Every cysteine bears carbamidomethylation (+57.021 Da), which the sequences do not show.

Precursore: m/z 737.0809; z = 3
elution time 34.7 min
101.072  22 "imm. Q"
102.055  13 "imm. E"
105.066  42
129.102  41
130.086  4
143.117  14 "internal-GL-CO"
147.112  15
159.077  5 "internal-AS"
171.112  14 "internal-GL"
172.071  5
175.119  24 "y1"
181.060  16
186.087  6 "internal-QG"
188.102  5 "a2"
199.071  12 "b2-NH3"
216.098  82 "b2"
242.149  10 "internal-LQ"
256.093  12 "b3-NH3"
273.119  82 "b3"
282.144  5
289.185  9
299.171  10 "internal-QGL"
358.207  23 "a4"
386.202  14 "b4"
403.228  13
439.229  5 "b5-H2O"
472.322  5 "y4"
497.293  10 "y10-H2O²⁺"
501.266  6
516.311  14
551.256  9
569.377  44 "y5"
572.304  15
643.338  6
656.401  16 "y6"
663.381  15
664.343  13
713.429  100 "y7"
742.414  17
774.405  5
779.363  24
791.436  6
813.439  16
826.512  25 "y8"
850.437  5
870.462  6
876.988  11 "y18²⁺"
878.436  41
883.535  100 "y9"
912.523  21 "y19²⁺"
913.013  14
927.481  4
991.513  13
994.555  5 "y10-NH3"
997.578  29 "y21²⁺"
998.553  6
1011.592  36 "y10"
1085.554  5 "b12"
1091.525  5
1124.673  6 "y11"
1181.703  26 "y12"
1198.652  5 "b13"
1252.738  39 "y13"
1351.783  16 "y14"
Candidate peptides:
- SQGLASGEKVAGLQGLGSPALIR	99%
Modifications: none
Elemental formula: C95H165N29O31
Calculated mass: 2208.2226 Da
Error: -0.8 ppm
Matched intensity: 69%
Bond coverage: 16 of 22
From protein: Protein DDI1 homolog 1 (DDI1, Q8WTU0)
Protein positions: 125-147
Stretches of unproven order: S1-Q2, S6-K9, A20-I22

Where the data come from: Sample from Homo sapiens. Sample details: material: ejaculated spermatozoa. For digestion, trypsin was used. Fragmented using HCD.